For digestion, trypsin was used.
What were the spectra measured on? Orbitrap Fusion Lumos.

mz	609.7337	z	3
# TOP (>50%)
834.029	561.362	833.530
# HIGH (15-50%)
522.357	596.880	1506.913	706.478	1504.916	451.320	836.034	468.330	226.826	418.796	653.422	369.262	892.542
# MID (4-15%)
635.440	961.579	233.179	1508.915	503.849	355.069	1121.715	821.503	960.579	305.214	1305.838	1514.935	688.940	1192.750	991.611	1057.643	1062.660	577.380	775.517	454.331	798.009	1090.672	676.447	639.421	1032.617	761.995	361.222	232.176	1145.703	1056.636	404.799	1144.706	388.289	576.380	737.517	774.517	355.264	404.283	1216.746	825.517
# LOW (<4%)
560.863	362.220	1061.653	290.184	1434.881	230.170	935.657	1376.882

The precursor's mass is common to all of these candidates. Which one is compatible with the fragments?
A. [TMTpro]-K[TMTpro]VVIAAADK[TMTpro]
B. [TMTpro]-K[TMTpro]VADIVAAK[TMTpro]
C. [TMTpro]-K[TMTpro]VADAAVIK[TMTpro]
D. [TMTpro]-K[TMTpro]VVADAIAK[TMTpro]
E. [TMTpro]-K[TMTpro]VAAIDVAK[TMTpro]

D
Looking at matched b and y ions, we get 11 for A, 11 for B, 8 for C, 22 for D and 11 for E.

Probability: 99%
Ions assigned: y1 at 451.320, y2 at 522.357, y3 at 635.440, y4 at 706.478, y5 at 821.503, y6 at 892.542, y7 at 991.611, y8 at 1090.672, b1 at 737.517, b1++ at 369.262, b2++ at 418.796, b3 at 935.657, b3++ at 468.330, b4++ at 503.849, b5 at 1121.715, b5++ at 561.362, b6 at 1192.750, b6++ at 596.880, b7 at 1305.838, b7++ at 653.422, b8 at 1376.882, b8++ at 688.940, whole tag at 305.214